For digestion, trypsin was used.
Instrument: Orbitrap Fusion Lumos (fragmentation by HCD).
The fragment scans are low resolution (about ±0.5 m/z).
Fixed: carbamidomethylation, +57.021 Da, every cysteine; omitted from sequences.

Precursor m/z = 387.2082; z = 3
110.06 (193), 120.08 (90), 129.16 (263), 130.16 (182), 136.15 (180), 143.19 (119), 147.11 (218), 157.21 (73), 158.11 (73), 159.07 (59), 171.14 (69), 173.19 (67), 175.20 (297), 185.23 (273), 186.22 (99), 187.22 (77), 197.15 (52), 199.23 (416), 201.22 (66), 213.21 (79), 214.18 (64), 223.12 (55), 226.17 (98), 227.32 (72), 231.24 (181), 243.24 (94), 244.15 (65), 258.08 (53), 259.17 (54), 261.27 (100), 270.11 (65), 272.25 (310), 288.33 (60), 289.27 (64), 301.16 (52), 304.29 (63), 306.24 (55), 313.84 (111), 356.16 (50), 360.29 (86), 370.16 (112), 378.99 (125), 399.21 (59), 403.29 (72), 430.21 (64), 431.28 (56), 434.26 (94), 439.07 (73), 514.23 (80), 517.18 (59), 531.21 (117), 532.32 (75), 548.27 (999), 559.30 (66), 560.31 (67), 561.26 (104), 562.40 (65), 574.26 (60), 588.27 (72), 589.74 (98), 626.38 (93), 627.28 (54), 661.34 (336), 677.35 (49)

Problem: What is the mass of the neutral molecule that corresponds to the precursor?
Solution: Taking the proton mass 1.00728 off the m/z and then multiplying by 3 gives 1158.603 Da.

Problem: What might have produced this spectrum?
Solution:
  LVASYHEVNK [99%]

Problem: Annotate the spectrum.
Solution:
185.23 → a2
129.16 → y1-18
147.11 → y1
110.06 → H immonium
136.15 → Y immonium
313.84 → y5^2
261.27 → y2
243.24 → y2-18
626.38 → y5
360.29 → y3
213.21 → b2

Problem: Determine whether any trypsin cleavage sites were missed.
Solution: None were missed.